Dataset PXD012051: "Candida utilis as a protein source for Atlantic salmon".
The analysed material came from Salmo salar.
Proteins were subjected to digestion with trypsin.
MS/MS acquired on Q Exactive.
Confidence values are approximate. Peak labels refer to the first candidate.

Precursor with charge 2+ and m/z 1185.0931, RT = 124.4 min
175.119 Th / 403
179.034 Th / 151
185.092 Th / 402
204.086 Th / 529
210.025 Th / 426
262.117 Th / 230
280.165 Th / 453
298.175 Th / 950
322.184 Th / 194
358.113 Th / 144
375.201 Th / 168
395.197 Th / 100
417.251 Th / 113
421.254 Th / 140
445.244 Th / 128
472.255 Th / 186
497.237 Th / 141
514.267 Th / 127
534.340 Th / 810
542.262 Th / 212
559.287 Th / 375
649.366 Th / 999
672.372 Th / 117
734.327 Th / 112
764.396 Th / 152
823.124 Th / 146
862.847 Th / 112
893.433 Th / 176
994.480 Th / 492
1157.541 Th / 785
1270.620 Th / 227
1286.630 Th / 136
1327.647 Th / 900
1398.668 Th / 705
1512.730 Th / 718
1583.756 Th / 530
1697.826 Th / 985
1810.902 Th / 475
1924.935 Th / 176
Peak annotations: 175.119 is y1 +R; 322.184 is y2 +F; 421.254 is y3 +V; 534.340 is y4 +L; 649.366 is y5 +D; 764.396 is y6 +D; 893.433 is y7 +E; 994.480 is y8 +T; 1157.541 is y9 +Y; 1270.620 is y10 +L; 1327.647 is y11 +G; 1398.668 is y12 +A; 1512.730 is y13 +N; 1583.756 is y14 +A; 1697.826 is y15 +N; 1810.902 is y16 +L; 1924.935 is y17 +N; 185.092 is b2 +SP; 298.175 is b3 +I; 445.244 is b4 +F; 559.287 is b5 +N; 672.372 is b6 +L; 280.165 is b3-H2O; 542.262 is b5-NH3; 417.251 is a4; 262.117 is internal FN; 375.201 is internal IFN; 472.255 is internal PIFN
Proposed peptides:
1) SPIFNLNANAGLYTEDDLVFR (confidence 0.99)
Precursor error: +0.7 ppm; Intensity explained: 85%; Cleavages seen: 19 of 20; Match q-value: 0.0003; Residues the ladder does not order: S1-P2